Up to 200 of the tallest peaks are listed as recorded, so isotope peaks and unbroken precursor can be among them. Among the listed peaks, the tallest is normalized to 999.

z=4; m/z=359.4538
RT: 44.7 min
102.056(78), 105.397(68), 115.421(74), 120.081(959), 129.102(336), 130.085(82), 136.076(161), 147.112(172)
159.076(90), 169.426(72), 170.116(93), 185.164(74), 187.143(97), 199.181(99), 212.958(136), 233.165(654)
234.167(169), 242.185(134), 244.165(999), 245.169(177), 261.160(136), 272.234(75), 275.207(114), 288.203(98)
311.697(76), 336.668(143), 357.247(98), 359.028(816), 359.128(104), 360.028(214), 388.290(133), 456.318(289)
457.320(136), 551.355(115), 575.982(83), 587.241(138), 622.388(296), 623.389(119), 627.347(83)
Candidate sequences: {"GEREDLIAYLKK": 0.99}
Modified residues: none
Error: -1.2 ppm
Matched intensity: 24%
Backbone bonds with an ion: 6 of 11
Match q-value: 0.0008
Neutral mass: 1433.786 Da
Assigned peaks:
mz,ion
147.112,y_1
275.207,y_2
388.290,y_3
551.355,y_4
622.388,y_5
311.697,y_5^2
587.241,b_5
129.102,y_1-H2O
130.085,y_1-NH3
159.076,a_2
102.056,immonium E
136.076,immonium Y
623.389,y_5 M+1

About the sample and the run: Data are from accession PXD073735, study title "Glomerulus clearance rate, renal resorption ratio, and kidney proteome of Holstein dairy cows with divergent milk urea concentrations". The sample is from Bos taurus. Sample conditions: strain: German Holstein; material: kidney cortex and medulla; medium: total mixed ration, 15% crude protein. Proteins were digested with trypsin. Spectrometer: Q Exactive HF.